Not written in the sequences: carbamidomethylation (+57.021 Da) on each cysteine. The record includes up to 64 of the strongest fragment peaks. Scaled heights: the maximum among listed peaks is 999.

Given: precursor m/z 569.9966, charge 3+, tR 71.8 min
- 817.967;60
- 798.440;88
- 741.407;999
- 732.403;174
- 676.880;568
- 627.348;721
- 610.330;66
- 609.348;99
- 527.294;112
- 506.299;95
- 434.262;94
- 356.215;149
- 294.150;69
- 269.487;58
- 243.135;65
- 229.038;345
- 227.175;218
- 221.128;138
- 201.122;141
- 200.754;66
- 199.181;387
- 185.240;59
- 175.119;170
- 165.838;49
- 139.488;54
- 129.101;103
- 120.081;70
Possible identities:
  LLEVLSGEQLPRPTR [90%]
Chemical formula: C75H130N22O23; Calculated monoisotopic mass: 1706.9679 Da; Precursor mass error: +0.0 ppm; Cleavages seen: 6 of 14; Measured neutral mass: 1706.968 Da; Residues the ladder does not order: L5-S6, G7-E8, Q9-T14
What each peak is: 175.12: y1, 199.18: a2, 201.12: LS internal, 227.18: b2, 243.14: LE internal, 356.22: b3, 434.26: y7++, 527.29: y9++, 609.35: y5-NH3, 627.35: y11++, 676.88: y12++, 732.40: y13-H2O++, 741.41: y13++

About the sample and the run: Taxonomy: Homo sapiens. Experimental condition: material: frontal cortex; clinical group: Alzheimer's disease. Cleavage enzyme: trypsin. Peptides were fragmented with HCD and the spectra were recorded on Orbitrap Eclipse.